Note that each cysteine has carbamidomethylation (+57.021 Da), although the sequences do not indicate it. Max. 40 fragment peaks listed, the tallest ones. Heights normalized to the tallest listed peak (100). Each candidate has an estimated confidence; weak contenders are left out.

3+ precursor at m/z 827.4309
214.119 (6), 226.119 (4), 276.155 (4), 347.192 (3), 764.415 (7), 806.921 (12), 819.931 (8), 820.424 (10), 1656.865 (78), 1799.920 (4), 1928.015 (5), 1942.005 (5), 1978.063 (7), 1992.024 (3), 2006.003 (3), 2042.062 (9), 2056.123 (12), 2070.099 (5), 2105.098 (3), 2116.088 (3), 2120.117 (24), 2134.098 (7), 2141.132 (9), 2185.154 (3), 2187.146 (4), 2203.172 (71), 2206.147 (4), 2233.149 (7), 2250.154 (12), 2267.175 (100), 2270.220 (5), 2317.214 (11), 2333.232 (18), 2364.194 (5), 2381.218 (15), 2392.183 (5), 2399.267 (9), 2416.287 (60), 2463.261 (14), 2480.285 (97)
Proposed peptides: not identified

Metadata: In terms of species, the sample is from Homo sapiens. Recorded for this sample: strain: HEK 293T cells (expression host); material: purified recombinant Sgk3 protein; extract: GluC digest. Cleaved with Glu-C. Analysis was carried out on Q Exactive. Charge deconvolution was applied to those fragments whose charge was readable.